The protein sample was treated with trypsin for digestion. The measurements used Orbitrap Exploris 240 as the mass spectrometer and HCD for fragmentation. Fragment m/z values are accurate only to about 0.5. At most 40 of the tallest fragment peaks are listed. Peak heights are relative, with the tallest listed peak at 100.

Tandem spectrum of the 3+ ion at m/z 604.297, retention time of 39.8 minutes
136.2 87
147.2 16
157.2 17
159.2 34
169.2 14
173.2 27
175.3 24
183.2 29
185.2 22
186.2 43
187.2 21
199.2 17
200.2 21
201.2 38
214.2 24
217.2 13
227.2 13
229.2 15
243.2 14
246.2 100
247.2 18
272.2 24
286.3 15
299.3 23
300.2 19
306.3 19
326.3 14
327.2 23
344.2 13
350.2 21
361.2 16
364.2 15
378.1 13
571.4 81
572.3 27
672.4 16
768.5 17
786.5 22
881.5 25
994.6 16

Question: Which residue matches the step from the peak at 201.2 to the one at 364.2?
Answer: Gap of 163.0 observed, consistent with residue mass 163.1 for tyrosine (Y).

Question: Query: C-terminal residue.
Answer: Arginine [R].

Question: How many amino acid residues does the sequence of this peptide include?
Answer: 15 residues long.

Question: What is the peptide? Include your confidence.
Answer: EAYYWLAQNTPIDAR (0.99)

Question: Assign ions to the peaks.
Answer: y2 246.2, imm. Y 136.2, y5 571.4, b2 201.2, imm. W 159.2, y5 13C 572.3, a2 173.2, y1 175.3, y7 786.5, y1-H2O 157.2, y7-H2O 768.5, y6 672.4, y3 361.2, y2-NH3 229.2, b3 364.2, y5^2+ 286.3, y3-NH3 344.2

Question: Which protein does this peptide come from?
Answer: dolichyl-diphosphooligosaccharide--protein glycotransferase (STT3B, A0A7M6UPZ2), residues 560 to 574.

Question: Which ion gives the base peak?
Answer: The ion at m/z 246.2 is y2, corresponding to the last 2 residues (AR), charge 1+.